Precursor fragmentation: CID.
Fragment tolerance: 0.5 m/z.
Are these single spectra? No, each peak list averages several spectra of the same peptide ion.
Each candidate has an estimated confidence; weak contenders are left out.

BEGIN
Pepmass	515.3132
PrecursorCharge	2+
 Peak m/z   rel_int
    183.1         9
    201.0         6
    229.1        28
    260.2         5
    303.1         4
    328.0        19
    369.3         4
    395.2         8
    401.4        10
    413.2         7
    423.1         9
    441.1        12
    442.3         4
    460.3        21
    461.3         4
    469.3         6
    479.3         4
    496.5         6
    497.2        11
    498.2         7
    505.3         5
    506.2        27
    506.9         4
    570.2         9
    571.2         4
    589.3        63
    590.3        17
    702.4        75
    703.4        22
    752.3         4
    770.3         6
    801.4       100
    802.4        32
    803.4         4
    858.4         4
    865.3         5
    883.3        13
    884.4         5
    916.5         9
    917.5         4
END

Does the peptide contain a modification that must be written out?
None to report.

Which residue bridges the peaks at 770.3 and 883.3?
gap=113.0; residue=leucine or isoleucine (L/I); residue mass=113.1

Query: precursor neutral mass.
1028.612 Da, where the mass equals 2 times (m/z − 1.00728).

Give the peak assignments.
260.2 = y2 +LK | 460.3 = y4 +SL | 589.3 = y5 +E | 702.4 = y6 +L | 801.4 = y7 +V | 401.4 = y7++ | 916.5 = y8 +D | 229.1 = b2 +LD | 328.0 = b3 +V | 441.1 = b4 +L | 570.2 = b5 +E | 770.3 = b7 +SL | 883.3 = b8 +L | 423.1 = b4-H2O | 752.3 = b7-H2O | 865.3 = b8-H2O | 201.0 = a2 | 413.2 = a4 | 506.2 = prec-H2O++ | 461.3 = y4 isotope | 590.3 = y5 isotope | 703.4 = y6 isotope | 802.4 = y7 isotope | 884.4 = b8 isotope | 917.5 = y8 isotope

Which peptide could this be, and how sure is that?
- LDVLESLLK (confident, 99%)